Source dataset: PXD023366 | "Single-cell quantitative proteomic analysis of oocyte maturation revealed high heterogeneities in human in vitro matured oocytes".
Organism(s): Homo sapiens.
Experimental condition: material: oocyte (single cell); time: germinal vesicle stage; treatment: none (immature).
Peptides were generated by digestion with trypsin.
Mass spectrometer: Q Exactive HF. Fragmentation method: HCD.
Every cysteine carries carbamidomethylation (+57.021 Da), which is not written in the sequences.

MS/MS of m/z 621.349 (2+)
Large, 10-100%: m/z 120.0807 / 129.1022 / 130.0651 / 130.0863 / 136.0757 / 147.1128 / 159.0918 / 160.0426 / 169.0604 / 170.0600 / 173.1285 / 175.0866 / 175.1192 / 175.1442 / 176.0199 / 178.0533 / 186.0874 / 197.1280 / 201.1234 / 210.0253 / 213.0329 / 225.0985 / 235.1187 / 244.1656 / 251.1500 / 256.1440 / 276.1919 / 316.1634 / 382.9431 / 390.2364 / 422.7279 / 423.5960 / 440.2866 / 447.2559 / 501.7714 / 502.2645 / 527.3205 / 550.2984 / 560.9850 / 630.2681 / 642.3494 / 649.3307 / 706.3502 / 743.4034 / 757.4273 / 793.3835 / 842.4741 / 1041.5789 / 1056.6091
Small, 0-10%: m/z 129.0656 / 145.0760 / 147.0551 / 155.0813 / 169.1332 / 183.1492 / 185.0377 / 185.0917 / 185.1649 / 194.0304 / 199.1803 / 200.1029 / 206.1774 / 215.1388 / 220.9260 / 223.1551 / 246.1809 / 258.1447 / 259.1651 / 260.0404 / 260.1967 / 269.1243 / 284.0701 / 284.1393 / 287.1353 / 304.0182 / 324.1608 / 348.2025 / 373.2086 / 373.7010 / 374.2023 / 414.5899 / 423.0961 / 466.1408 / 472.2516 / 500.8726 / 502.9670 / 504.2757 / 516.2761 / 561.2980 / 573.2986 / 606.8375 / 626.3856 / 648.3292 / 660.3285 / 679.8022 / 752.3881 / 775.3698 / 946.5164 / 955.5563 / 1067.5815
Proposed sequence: SIGNLMVSPPVK
Confidence: 99%
Modifications: none | Calculated monoisotopic mass: 1240.6849 Da | Bonds covered: 8 of 11 | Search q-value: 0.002 | Measured neutral mass: 1240.683 Da
Ion assignments: 129.1022 y1-18, 130.0863 y1-17, 147.1128 y1, 173.1285 a2, 201.1234 b2, 246.1809 y2, 258.1447 b3, 440.2866 y4, 527.3205 y5, 626.3856 y6, 757.4273 y7, 1041.5789 y10